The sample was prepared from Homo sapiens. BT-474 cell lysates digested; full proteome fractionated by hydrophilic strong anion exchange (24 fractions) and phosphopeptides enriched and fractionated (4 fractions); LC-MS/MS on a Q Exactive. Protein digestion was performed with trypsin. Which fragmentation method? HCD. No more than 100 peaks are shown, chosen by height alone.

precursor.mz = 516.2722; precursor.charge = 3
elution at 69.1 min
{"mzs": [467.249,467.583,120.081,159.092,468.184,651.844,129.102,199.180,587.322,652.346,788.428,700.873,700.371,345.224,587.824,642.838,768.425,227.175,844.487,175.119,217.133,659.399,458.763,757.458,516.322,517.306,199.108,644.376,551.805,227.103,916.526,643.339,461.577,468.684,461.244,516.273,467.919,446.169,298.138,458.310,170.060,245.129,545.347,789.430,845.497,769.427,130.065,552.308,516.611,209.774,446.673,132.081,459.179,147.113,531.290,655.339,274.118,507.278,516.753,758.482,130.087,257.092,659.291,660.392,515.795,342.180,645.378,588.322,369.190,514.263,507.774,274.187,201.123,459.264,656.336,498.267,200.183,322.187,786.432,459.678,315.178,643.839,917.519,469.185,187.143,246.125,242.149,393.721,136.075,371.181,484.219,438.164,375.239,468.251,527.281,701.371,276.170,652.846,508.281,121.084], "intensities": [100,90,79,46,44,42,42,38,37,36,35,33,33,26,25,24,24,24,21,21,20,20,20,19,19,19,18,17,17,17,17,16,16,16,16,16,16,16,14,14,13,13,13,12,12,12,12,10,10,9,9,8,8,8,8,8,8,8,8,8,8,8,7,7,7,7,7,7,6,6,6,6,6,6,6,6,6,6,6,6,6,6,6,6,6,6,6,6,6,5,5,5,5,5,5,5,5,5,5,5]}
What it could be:
1. FPEAWKENSLAVR - 99%
Calculated monoisotopic mass: 1545.7940 Da
Matched intensity: 55%
Bonds covered: 10 of 12
From protein: Bone morphogenetic protein receptor type-2 (BMPR2, Q13873)
Protein positions: 462-474
Organism: Homo sapiens
Precursor neutral mass: 1545.795 Da
Marked peaks: y1+ = 175.12 | y2+ = 274.19 | y3+ = 345.22 | y4+ = 458.31 | y7+ = 788.43 | y8+ = 916.53 | y8++ = 458.76 | y9++ = 551.81 | y10++ = 587.32 | y11++ = 651.84 | y12++ = 700.37 | y12+++ = 467.25 | b2+ = 245.13 | y11-H2O++ = 642.84 | a2+ = 217.13 | parent+++ = 516.27 | internal PEA = 298.14 | internal PEAW = 484.22 | immonium F = 120.08 | immonium W = 159.09 | immonium F iso1 = 121.08 | y8++ iso1 = 459.26 | y12+++ iso1 = 467.58 | y12+++ iso2 = 467.92 | y12+++ iso3 = 468.25 | parent+++ iso1 = 516.61 | y9++ iso1 = 552.31 | y10++ iso1 = 587.82 | y10++ iso2 = 588.32 | y11-H2O++ iso1 = 643.34 | y11-H2O++ iso2 = 643.84 | y11++ iso1 = 652.35 | y11++ iso2 = 652.85 | y12++ iso1 = 700.87 | y12++ iso2 = 701.37 | y7+ iso1 = 789.43